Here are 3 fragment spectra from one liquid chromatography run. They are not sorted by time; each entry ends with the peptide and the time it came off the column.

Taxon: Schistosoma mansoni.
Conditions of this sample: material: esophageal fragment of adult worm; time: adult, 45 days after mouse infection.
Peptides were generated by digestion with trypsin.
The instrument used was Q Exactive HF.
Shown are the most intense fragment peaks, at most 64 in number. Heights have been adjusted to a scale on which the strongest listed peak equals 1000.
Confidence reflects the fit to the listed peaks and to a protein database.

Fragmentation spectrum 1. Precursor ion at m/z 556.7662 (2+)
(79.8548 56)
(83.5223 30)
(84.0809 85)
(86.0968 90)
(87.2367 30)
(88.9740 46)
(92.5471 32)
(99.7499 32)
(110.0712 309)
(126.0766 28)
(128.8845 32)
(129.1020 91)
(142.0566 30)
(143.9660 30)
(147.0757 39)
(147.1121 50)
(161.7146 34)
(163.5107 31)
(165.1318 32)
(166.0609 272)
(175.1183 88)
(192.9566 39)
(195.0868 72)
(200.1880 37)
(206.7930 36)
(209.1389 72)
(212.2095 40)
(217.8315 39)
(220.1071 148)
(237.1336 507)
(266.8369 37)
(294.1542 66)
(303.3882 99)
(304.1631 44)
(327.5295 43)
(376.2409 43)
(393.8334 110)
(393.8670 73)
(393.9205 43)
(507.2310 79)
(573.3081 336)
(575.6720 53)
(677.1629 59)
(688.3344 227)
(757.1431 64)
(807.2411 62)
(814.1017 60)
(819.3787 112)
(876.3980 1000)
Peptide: VHGMN(+0.98)GNINR
Est. probability: 99%
Fragment ions: [(86.10, "imm L/I"), (110.07, "imm H"), (175.12, "y1"), (195.09, "internal HG"), (209.14, "a2"), (237.13, "b2"), (294.15, "b3"), (507.23, "y9 2+"), (573.31, "y5"), (688.33, "y6"), (819.38, "y7"), (876.40, "y8")]
Retention time: 21.9 min

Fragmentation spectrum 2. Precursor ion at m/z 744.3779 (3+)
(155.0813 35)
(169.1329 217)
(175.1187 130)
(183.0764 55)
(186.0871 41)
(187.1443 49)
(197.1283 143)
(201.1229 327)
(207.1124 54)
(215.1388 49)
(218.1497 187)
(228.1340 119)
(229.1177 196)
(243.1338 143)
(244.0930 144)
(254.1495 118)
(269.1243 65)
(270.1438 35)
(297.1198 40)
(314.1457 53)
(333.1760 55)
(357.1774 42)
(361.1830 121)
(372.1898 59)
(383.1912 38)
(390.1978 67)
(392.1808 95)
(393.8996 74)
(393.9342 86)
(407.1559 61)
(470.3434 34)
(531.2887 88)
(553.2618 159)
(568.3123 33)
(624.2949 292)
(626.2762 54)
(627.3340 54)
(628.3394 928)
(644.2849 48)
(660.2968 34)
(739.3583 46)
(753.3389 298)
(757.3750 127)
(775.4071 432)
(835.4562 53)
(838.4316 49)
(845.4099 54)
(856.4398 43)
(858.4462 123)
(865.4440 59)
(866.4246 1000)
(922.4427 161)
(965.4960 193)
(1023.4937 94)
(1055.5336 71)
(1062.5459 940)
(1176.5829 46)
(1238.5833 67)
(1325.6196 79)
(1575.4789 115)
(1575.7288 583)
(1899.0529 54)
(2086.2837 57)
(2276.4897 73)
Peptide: GTLEDQIVQANPVLEAYGN(+0.98)AK
Est. probability: 99%
Fragment ions: [(169.13, "internal PV-CO"), (186.09, "internal AN"), (187.14, "internal TL-CO"), (197.13, "internal PV"), (201.12, "y2-NH3"), (215.14, "internal TL"), (218.15, "y2"), (228.13, "internal VQ"), (243.13, "internal LE"), (244.09, "internal DQ"), (254.15, "b3-H2O"), (314.15, "internal QAN"), (333.18, "y3"), (357.18, "internal DQI"), (372.19, "y4-H2O"), (383.19, "b4-H2O"), (390.20, "y4"), (407.16, "internal AYGN(+0.98)"), (553.26, "y5"), (624.29, "y6"), (626.28, "b6-H2O"), (644.28, "b6"), (739.36, "b7-H2O"), (753.34, "y7"), (757.38, "b7"), (838.43, "b8-H2O"), (856.44, "b8"), (858.45, "y16 2+"), (866.42, "y8"), (965.50, "y9"), (1055.53, "b10"), (1062.55, "y10"), (1176.58, "y11")]
Retention time: 70.9 min

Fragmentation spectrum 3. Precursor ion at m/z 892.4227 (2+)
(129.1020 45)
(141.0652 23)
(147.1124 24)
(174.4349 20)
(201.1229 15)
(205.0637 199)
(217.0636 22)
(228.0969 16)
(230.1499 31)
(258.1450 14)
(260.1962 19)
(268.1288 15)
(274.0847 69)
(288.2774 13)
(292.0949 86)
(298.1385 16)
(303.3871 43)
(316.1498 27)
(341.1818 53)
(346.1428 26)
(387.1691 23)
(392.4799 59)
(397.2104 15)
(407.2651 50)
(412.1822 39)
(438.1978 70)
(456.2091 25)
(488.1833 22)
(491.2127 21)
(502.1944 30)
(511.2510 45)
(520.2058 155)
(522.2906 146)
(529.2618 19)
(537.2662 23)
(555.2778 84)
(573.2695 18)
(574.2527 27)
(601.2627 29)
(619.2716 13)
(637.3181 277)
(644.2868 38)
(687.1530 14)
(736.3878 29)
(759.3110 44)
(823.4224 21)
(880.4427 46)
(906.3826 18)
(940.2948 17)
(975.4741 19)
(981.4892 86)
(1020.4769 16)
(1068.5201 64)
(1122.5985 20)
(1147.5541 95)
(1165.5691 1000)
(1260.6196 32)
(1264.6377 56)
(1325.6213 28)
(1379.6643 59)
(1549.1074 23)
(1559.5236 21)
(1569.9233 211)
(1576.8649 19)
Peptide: M(+15.99)GSLDVPSTGSVN(+0.98)DFLK
Est. probability: 99%
Fragment ions: [(129.10, "y1-H2O"), (141.07, "b2-CH4SO"), (147.11, "y1"), (201.12, "internal SL"), (205.06, "b2"), (228.10, "b3-CH4SO"), (258.15, "internal GSL"), (260.20, "y2"), (274.08, "b3-H2O"), (292.09, "b3"), (298.14, "internal SLD-H2O"), (316.15, "internal SLD"), (341.18, "b4-CH4SO"), (387.17, "b4-H2O"), (407.27, "y3"), (456.21, "b5-CH4SO"), (491.21, "internal N(+0.98)DFL"), (502.19, "b5-H2O"), (520.21, "b5"), (522.29, "y4"), (529.26, "internal PSTGSV"), (555.28, "b6-CH4SO"), (601.26, "b6-H2O"), (619.27, "b6"), (637.32, "y5"), (736.39, "y6"), (823.42, "y7"), (880.44, "y8"), (981.49, "y9"), (1068.52, "y10"), (1147.55, "y11-H2O"), (1165.57, "y11"), (1264.64, "y12"), (1379.66, "y13")]
Retention time: 58.5 min